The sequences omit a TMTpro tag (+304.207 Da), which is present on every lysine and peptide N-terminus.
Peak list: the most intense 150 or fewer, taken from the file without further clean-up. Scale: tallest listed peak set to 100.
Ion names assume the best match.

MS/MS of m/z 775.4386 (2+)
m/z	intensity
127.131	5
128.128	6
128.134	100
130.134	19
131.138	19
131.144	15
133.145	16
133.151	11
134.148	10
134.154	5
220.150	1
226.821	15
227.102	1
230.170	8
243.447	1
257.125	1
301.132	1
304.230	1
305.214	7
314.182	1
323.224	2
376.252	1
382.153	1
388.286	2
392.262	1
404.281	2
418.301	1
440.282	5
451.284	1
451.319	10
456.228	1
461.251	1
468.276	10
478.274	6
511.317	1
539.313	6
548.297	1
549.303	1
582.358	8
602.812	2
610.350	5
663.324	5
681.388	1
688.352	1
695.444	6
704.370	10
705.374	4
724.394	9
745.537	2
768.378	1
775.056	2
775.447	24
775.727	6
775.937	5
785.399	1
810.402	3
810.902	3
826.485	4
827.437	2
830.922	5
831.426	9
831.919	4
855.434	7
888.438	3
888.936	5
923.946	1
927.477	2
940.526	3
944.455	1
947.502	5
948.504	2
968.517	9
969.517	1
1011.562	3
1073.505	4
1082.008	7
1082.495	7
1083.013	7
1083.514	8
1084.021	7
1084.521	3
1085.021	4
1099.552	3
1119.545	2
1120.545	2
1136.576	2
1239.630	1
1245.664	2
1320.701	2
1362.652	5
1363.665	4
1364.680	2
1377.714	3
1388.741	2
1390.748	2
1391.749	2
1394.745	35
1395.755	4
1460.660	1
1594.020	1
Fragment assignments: 451.319 y1, 582.358 y2, 695.444 y3, 826.485 y4, 940.526 y5, 1011.562 y6, 468.276 b1, 539.313 b2, 610.350 b3, 724.394 b4, 855.434 b5, 968.517 b6, 1099.552 b7, 440.282 a1, 511.317 a2, 827.437 a5, 257.125 int AAN, 305.214 cleaved tag, 127.131 tag reporter, 128.128 tag reporter, 128.134 tag reporter, 130.134 tag reporter, 131.138 tag reporter, 131.144 tag reporter, 133.145 tag reporter, 133.151 tag reporter, 134.148 tag reporter, 134.154 tag reporter, 969.517 b6 iso1
Interpretation: YAANMLMK [0.99]
Mods: only the fixed ones
Calculated monoisotopic mass: 1548.8653 Da
Bonds covered: 7 of 7
Measured neutral mass: 1548.863 Da

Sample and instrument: The enzyme used for digestion was trypsin. Note that the instrument was Orbitrap Fusion Lumos.